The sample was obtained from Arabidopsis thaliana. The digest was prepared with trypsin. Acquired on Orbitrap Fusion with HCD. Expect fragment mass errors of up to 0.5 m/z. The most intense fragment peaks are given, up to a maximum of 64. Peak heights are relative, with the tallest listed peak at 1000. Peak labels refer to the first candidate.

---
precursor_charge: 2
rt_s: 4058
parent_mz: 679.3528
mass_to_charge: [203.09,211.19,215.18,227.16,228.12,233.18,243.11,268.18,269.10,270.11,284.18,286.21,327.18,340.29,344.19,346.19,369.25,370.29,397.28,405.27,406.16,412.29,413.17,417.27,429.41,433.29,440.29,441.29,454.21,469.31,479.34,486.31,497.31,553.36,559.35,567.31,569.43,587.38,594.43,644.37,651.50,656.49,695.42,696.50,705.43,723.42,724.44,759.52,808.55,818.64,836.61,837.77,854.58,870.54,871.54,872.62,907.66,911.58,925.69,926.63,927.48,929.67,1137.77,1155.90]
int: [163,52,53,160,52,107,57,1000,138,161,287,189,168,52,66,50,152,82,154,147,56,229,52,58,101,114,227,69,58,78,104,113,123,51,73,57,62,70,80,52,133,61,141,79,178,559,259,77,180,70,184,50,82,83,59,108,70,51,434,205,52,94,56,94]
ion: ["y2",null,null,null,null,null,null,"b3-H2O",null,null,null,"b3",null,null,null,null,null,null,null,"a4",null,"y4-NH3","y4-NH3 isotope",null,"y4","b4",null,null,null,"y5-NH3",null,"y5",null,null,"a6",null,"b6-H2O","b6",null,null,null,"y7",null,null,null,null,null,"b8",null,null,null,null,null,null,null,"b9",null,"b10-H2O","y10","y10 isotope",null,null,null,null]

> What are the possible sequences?
ATLFPGDGIGPEIA, 0.99